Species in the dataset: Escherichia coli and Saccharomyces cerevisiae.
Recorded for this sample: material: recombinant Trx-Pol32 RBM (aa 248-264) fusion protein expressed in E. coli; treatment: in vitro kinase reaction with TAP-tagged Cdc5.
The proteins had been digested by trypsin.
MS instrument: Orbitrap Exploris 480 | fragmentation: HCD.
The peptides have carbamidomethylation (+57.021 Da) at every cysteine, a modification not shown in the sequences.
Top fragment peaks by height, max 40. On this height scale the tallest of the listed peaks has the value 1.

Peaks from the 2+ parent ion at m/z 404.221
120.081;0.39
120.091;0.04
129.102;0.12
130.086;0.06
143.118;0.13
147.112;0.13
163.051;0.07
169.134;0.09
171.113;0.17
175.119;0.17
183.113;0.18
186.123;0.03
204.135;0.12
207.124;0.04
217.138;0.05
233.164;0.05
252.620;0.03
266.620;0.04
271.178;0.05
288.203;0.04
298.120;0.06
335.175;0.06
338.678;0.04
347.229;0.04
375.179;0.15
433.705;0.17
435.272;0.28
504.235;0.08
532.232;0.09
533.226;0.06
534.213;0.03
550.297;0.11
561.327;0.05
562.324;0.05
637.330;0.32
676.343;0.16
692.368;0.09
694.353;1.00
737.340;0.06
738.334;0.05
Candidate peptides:
#1 LGSDFIR - 99%
Bonds covered: 6 of 6; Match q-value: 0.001; Residues whose order the peaks leave open: none
Explained peaks: 120.081 -> immonium F | 143.118 -> a2 | 171.113 -> b2 | 175.119 -> y1 | 271.178 -> y2-NH3 | 288.203 -> y2 | 338.678 -> y6-H2O++ | 435.272 -> y3 | 550.297 -> y4 | 637.330 -> y5 | 676.343 -> y6-H2O | 694.353 -> y6